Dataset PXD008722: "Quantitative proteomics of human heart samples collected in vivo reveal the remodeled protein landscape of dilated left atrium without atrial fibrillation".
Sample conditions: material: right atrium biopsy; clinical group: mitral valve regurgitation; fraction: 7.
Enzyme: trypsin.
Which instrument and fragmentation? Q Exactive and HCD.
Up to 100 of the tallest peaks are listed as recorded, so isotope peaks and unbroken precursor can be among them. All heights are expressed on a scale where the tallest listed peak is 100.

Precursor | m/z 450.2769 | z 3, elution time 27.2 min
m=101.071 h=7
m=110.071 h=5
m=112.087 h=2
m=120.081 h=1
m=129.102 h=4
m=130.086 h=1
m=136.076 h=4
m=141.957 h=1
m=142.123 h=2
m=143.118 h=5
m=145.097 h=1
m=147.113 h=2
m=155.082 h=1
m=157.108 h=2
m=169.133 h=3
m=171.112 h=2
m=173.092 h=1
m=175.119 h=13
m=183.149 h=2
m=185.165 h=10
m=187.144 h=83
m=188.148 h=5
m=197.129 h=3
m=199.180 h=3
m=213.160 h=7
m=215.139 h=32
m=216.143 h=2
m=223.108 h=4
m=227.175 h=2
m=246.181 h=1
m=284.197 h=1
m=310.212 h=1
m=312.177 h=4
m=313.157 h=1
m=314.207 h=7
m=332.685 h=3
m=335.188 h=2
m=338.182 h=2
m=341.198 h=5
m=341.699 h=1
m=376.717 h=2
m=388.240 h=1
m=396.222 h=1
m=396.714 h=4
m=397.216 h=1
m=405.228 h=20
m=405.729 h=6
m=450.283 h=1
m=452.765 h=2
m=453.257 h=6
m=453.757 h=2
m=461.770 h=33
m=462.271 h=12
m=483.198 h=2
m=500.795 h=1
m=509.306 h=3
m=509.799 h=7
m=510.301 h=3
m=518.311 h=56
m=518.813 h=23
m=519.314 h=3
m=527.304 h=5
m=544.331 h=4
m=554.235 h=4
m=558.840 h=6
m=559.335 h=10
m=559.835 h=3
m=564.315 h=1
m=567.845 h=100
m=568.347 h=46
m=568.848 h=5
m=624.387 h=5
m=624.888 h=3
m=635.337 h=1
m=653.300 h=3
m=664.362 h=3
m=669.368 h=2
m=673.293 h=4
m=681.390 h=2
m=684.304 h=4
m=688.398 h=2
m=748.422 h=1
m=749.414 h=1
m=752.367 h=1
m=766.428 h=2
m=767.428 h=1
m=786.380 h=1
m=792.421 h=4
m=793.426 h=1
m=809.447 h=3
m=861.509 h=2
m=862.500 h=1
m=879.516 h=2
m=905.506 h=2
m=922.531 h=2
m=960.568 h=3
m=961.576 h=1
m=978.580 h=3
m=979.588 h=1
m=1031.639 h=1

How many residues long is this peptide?
Residue count: 13.

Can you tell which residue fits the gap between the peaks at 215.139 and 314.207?
A gap of 99.068 fits valine (V), residue mass 99.068.

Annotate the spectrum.
175.12 y1; 388.24 y3; 544.33 y5; 681.39 y6; 341.20 y6++; 376.72 y7++; 809.45 y8; 405.23 y8++; 922.53 y9; 461.77 y9++; 518.31 y10++; 567.85 y11++; 624.39 y12++; 215.14 b2; 314.21 b3; 157.11 y1-H2O; 527.30 y5-NH3; 664.36 y6-NH3; 332.69 y6-NH3++; 792.42 y8-NH3; 396.71 y8-NH3++; 905.51 y9-NH3; 453.26 y9-NH3++; 559.34 y11-NH3++; 197.13 b2-H2O; 500.80 b11-H2O++; 187.14 a2; 143.12 int LG-CO; 171.11 int LG; 185.17 int LV-CO; 199.18 int LL-CO; 213.16 int LV; 227.18 int LL; 284.20 int LLG; 110.07 imm. H; 112.09 imm. R-NH3; 188.15 a2 isotope; 216.14 b2 isotope; 341.70 y6++ isotope; 397.22 y8-NH3++ isotope; 405.73 y8++ isotope; 453.76 y9-NH3++ isotope; 462.27 y9++ isotope; 518.81 y10++ isotope; 519.31 y10++ 2nd isotope; 559.84 y11-NH3++ isotope; 568.35 y11++ isotope; 568.85 y11++ 2nd isotope; 624.89 y12++ isotope; 793.43 y8-NH3 isotope

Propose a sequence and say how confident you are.
  TLVLLGAHGVGRR (confidence 99%)

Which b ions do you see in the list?
b2 and b3.